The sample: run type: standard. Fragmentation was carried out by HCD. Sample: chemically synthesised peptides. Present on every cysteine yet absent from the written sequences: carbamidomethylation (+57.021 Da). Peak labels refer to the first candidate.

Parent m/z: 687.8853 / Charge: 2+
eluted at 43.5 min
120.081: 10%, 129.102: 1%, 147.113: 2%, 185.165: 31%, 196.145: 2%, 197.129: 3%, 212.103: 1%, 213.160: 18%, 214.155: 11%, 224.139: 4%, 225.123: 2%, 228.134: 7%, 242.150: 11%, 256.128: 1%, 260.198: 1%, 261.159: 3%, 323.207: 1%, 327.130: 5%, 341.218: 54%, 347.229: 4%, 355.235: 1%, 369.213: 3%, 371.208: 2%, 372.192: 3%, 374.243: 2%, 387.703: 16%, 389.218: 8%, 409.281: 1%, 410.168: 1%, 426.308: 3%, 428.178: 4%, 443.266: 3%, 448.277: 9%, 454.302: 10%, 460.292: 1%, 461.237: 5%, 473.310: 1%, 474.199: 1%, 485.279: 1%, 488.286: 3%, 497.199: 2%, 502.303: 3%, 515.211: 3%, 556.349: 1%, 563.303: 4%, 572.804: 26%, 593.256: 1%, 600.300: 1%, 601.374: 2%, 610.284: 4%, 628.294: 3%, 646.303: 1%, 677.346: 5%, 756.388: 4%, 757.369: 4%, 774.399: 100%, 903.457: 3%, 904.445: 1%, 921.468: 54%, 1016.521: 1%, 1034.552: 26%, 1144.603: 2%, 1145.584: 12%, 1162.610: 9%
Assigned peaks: 147.11: y1; 260.20: y2; 347.23: y3; 448.28: y4; 563.30: y5; 677.35: y6; 774.40: y7; 387.70: y7 2+; 921.47: y8; 461.24: y8 2+; 1034.55: y9; 1162.61: y10; 213.16: b2; 341.22: b3; 454.30: b4; 601.37: b5; 129.10: y1-H2O; 756.39: y7-H2O; 757.37: y7-NH3; 903.46: y8-H2O; 904.45: y8-NH3; 1144.60: y10-H2O; 1145.58: y10-NH3; 572.80: y10-H2O 2+; 323.21: b3-H2O; 185.17: a2; 426.31: a4; 212.10: int(PN); 214.16: int(QL-CO); 228.13: int(VQ); 242.15: int(QL); 261.16: int(LF); 327.13: int(PND); 389.22: int(QLF); 428.18: int(PNDT); 474.20: int(FPND); 488.29: int(VQLF); 515.21: int(PNDTS); 628.29: int(PNDTSL); 120.08: Imm-F
Likeliest peptide: LVQLFPNDTSLK (99%)
Modifications: none
Chemical formula: C63H103N15O19
Calculated mass: 1373.7555 Da
Precursor mass error: +0.4 ppm
Explained intensity: 91%
Observed mass: 1373.756 Da